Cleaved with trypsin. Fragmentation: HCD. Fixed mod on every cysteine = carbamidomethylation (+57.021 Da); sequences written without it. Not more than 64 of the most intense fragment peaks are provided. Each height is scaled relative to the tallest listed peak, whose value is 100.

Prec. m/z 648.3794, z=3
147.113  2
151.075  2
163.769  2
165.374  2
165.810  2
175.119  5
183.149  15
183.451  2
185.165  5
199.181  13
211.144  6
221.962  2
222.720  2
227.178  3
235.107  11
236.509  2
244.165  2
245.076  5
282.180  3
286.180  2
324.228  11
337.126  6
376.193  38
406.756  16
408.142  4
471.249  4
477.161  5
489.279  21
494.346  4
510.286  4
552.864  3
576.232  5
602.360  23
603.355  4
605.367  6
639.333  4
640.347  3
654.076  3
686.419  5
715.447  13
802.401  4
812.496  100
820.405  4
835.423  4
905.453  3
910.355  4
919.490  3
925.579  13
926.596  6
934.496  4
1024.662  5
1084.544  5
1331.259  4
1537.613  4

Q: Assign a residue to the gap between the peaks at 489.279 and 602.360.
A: The difference is 113.081, which corresponds to leucine or isoleucine (L/I), residue mass 113.084.

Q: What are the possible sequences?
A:
1) LIDEYSVVVLPLLLGSGR [99%]

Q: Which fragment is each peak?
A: 175.119 is y1 +R; 376.193 is y4 +GSG; 489.279 is y5 +L; 602.360 is y6 +L; 715.447 is y7 +L; 812.496 is y8 +P; 406.756 is y8^2; 925.579 is y9 +L; 1024.662 is y10 +V; 227.178 is b2 +LI; 471.249 is b4 +DE; 820.405 is b7 +YSV; 919.490 is b8 +V; 802.401 is b7-18; 199.181 is a2; 183.149 is int LP-28; 211.144 is int LP; 245.076 is int DE; 324.228 is int LPL; 408.142 is int DEY

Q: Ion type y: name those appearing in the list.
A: y1, y4, y5, y6, y7, y8, y9 and y10.

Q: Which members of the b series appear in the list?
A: b2, b4, b7 and b8.